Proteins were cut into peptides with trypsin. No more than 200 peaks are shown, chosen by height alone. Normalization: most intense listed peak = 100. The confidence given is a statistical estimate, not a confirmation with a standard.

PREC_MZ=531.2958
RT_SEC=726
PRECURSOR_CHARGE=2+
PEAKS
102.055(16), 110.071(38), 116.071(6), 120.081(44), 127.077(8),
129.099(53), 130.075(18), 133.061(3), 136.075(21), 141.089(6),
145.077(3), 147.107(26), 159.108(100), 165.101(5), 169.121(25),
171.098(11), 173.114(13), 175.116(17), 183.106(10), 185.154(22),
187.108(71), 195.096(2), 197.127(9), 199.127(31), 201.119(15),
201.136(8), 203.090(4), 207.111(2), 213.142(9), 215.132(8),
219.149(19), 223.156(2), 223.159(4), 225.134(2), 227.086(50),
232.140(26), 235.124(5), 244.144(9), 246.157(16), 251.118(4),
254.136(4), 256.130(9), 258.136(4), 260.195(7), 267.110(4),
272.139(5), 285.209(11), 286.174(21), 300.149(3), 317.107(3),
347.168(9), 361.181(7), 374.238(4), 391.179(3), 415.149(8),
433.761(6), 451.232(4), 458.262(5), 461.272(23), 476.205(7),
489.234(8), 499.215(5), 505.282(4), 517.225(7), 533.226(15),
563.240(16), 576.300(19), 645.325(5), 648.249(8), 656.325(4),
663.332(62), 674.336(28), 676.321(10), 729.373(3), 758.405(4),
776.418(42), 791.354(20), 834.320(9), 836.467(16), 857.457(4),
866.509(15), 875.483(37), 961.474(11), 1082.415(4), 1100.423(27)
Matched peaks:
b2	187.11
y2	260.20
b3	286.17
int. N[+0.9840]SN	317.11
y3	374.24
y4	461.27
y5	576.30
y6-H2O	645.33
y6	663.33
y7-H2O	758.41
y7	776.42
y8-H2O	857.46
y8	875.48
Likeliest peptide: SVVLSN[+0.9840]SNIK
Est. probability: 0.99
Modified residues: deamidation on N6; Theoretical neutral mass: 1060.5764 Da; Precursor mass error: +0.6 ppm; Share of listed intensity explained: 24%; Precursor neutral mass: 1060.577 Da; Order not fixed by the main ion series: S1-V2, I9-K10